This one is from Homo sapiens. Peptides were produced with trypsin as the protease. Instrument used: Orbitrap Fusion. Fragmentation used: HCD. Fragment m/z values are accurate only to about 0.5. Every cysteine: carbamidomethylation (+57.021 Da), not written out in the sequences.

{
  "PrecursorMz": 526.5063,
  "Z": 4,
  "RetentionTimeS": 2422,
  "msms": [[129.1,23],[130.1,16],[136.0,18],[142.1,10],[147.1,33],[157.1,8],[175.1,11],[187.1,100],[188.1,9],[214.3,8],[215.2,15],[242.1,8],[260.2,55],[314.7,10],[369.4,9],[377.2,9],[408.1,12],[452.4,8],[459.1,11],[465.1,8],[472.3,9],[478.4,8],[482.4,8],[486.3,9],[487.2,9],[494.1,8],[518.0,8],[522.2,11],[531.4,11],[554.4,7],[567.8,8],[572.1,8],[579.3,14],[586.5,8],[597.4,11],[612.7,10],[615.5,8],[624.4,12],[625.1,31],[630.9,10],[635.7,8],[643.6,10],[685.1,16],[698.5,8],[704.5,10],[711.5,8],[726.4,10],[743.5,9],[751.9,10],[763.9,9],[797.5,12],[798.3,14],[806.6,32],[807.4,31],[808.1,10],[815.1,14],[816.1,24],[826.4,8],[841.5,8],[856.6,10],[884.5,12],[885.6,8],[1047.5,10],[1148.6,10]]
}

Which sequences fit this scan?
DVQDTHTYSAELDRPDIK, probability 0.99

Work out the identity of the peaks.
mz,ion
147.1,y1
260.2,y2
472.3,y4
314.7,y5(2+)
743.5,y6
856.6,y7
704.5,y12(2+)
215.2,b2
797.5,b7
1047.5,b9
624.4,b11(2+)
129.1,y1-H2O
242.1,y2-H2O
726.4,y6-NH3
187.1,a2
522.2,parent-H2O(4+)
136.0,Y immonium

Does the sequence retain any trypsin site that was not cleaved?
No, none.

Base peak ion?
The peak at m/z 187.1 belongs to a2, i.e. the first 2 residues (DV), charge 1+, minus CO.

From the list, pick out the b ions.
b2, b7, b9 and b11.